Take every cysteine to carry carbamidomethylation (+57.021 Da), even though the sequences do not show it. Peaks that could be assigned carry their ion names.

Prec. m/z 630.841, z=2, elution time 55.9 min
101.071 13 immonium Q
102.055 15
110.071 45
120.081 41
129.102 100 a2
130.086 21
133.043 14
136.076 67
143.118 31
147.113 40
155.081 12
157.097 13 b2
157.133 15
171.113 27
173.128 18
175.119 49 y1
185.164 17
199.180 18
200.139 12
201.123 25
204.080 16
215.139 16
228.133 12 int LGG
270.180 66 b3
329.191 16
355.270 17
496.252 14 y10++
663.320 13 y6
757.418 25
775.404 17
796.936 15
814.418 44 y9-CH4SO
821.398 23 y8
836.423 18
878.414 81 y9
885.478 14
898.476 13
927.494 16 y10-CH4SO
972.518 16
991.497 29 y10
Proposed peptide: VGILGGTGM[+15.9949]VGQR (99%)
Chemical formula: C52H93N17O17S
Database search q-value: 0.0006
Stretches of unproven order: V1-G2, G6-T7, G8-Q12

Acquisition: Digestion of the proteins employed trypsin.